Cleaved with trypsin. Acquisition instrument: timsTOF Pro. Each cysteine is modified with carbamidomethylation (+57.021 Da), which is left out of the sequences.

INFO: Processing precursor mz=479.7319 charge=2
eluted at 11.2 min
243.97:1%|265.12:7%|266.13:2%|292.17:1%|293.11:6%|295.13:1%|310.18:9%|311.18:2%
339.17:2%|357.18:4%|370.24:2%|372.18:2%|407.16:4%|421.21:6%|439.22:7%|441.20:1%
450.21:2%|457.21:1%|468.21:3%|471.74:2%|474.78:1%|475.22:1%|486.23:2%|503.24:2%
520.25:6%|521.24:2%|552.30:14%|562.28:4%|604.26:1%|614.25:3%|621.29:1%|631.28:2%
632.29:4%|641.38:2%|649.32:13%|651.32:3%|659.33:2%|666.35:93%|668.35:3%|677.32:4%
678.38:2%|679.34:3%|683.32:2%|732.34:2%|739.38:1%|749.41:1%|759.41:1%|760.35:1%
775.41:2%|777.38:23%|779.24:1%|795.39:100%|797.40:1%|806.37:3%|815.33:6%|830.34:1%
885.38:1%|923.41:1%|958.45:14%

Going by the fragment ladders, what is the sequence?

For precursor m/z 479.7319 and charge 2+: neutral mass 957.449 Da.

The y ladder begins at 19.018 (water plus a proton) and is read from the C-terminus:
y2 310.18: +291.16 = maybe K + Y; order not shown
y3 439.22: +129.04 = E
y4 552.30: +113.08 = L/I
y5 666.35: +114.05 = N
y6 795.39: +129.04 = E
Between the last y ion and the whole peptide (MH+): 163.07 = Y

Here is the b series, read from the N-terminus and starting from a proton (1.007):
b2 293.11: +292.10 = maybe E + Y; order not shown
b3 407.16: +114.05 = N
b4 520.25: +113.09 = L/I
Gap between the last b ion and the whole peptide (MH+, less water): 420.20 = unidentified residues

Combined: YENLE[291.16 Da]. These steps give only the mass of each gap. L = Leu or Ile.

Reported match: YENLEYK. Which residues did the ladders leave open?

Gap 291.16 -> YK (291.158)
The whole peptide comes to 957.444 Da, against 957.449 measured.

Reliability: 99%
Annotated peaks: 310.18 y2+, 439.22 y3+, 552.30 y4+, 666.35 y5+, 795.39 y6+, 293.11 b2+, 407.16 b3+, 520.25 b4+, 421.21 y3-H2O+, 649.32 y5-NH3+, 777.38 y6-H2O+, 631.28 b5-H2O+, 265.12 a2+, 339.17 ENL-H2O internal, 357.18 ENL internal, 486.23 ENLE internal